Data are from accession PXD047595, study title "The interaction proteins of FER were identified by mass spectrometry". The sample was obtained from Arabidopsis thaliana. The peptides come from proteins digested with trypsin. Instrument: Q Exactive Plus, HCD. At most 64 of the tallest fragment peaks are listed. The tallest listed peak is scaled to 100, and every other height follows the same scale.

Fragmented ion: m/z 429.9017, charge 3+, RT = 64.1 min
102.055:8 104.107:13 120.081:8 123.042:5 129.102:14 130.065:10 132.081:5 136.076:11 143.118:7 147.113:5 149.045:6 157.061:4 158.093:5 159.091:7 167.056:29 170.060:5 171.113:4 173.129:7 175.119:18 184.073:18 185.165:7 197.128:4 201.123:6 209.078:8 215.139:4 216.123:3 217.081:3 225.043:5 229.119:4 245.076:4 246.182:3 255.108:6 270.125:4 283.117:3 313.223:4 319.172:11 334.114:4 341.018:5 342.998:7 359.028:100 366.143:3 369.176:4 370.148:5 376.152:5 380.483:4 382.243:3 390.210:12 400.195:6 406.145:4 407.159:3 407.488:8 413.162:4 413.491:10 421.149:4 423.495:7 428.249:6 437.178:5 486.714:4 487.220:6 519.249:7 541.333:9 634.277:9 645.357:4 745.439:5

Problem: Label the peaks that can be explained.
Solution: [(175.119, "y_1"), (319.172, "y_3"), (390.210, "y_4"), (519.249, "y_5"), (634.277, "y_6"), (313.223, "b_3"), (428.249, "b_4"), (541.333, "b_5"), (158.093, "y_1-NH3"), (102.055, "immonium E")]

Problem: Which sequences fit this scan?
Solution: KAIDLIDEAGSR [secure, 99%]

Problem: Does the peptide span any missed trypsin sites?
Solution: The count is 1, after K1.

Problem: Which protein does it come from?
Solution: Chaperone protein ClpD, chloroplastic (CLPD, P42762), residues 503 to 514 (shared; other genes: 7).

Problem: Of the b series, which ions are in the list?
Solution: b3, b4 and b5.

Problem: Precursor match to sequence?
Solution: Against the calculated m/z of 429.9016, the error is +0.2 ppm.